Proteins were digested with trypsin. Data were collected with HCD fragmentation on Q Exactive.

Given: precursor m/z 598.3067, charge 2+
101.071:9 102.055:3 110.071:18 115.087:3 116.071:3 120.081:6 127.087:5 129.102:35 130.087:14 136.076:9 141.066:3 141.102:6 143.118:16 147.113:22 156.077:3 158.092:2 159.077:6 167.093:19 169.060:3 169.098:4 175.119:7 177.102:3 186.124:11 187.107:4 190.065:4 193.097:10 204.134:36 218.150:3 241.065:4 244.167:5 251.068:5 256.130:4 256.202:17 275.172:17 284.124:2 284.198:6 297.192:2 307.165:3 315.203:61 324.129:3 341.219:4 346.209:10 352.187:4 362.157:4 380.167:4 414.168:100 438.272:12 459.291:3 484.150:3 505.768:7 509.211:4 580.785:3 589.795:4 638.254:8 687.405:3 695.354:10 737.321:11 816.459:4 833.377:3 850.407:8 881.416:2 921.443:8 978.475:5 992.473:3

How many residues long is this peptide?
Peptide length = 11 residues.

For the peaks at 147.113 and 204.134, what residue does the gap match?
Peak-to-peak difference 57.021; matches glycine (G), residue mass 57.021.

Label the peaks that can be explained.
{"y1 +K": 147.113, "y2 +G": 204.134, "y3 +A": 275.172, "y4 +A": 346.209, "y5 +L": 459.291, "y7 +EV": 687.405, "y9²⁺ +H(+57.02)E": 505.768, "b3 +ANH(+57.02)": 380.167, "b4 +E": 509.211, "b5 +E": 638.254, "b6 +V": 737.321, "b7 +L": 850.407, "b8 +A": 921.443, "b9 +A": 992.473, "y1-H2O": 129.102, "y1-NH3": 130.087, "y2-H2O": 186.124, "y2-NH3": 187.107, "b2-NH3": 169.060, "b3-H2O": 362.157, "b7-NH3": 833.377, "a2": 158.092, "parent-NH3²⁺": 589.795, "int VLA": 284.198, "imm E": 102.055, "imm H": 110.071}

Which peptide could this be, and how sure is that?
ANH(+57.02)EEVLAAGK
Conf.: 90%